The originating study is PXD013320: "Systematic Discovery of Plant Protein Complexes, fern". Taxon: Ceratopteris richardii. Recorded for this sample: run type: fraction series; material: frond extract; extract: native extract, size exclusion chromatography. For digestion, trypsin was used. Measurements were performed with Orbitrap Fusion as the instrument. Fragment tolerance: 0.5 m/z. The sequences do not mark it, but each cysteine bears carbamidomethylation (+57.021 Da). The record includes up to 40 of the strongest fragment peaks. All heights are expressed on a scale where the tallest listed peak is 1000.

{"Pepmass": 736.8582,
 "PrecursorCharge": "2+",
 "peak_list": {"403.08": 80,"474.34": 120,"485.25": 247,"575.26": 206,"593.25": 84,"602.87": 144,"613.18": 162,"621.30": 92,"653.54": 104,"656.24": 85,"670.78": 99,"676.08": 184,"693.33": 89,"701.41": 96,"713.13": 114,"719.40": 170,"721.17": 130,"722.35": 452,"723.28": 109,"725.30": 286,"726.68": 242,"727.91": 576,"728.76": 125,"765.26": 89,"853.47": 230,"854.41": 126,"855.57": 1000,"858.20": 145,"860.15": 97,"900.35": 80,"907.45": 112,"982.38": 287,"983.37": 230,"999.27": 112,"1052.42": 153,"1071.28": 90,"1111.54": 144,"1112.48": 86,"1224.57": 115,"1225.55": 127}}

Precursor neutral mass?
That works out to 1471.702 Da: (m/z − 1.00728) × 2.

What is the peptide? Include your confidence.
FTLEEMFTALDR (very high, 99%)

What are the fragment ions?
727.91 precursor-H2O++, 722.35 y6, 982.38 y8, 853.47 y7, 983.37 y8 isotope, 575.26 y5, 1052.42 b9-H2O, 1111.54 y9, 854.41 y7 isotope, 474.34 y4, 1224.57 y10, 999.27 b8, 723.28 y6 isotope, 1112.48 y9 isotope, 403.08 y3

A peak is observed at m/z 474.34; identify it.
The signal at m/z 474.34 corresponds to y4, namely the last 4 residues (ALDR), charge 1+.

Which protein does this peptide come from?
Glycosyltransferase (KP509_28G018300, A0A8T2RBS7), residues 250 to 261.

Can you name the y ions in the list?
y3, y4, y5, y6, y7, y8, y9 and y10.